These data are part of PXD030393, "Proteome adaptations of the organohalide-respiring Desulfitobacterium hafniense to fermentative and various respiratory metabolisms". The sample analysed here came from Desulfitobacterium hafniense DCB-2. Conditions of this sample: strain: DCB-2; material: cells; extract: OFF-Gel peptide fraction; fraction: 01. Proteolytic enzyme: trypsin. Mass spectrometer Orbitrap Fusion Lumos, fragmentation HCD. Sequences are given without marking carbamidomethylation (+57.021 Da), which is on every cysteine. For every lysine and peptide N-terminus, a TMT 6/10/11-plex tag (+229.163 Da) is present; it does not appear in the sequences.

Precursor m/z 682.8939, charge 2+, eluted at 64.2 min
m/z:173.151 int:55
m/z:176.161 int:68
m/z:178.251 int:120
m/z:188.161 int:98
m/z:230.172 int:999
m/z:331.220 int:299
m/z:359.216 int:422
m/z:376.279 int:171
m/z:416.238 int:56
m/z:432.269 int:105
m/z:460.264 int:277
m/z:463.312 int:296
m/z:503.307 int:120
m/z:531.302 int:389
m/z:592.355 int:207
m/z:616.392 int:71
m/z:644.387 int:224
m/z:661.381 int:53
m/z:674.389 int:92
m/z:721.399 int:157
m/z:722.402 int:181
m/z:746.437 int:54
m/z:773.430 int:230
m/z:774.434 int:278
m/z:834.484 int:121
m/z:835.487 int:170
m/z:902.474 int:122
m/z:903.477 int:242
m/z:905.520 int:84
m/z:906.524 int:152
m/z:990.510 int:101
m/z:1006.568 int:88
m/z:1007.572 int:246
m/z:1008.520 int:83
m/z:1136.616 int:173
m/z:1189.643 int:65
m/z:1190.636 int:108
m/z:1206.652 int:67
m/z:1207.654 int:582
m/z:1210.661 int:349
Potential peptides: {"ETALEESK": "99%"}
Molecular formula: C53[13C]8H103N11[15N]2O21; Monoisotopic mass: 1363.7601 Da; Mass error: +9.7 ppm; Share of listed intensity explained: 56%; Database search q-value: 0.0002; From protein: Flagellar biosynthesis protein FlhA (flhA, B8FTQ1); Protein positions: 331-338; Observed mass: 1363.773 Da; Order taken from the database: none
Marked peaks: whole tag (230.172) | a1 (331.220) | b1 (359.216) | y1 (376.279) | a2 (432.269) | b2 (460.264) | y2 (463.312) | a3 (503.307) | b3 (531.302) | y3 (592.355) | a4 (616.392) | b4 (644.387) | y4 (721.399) | b5 (773.430) | y5 (834.484) | b6 (902.474) | y6 (905.520) | y7 (1006.568)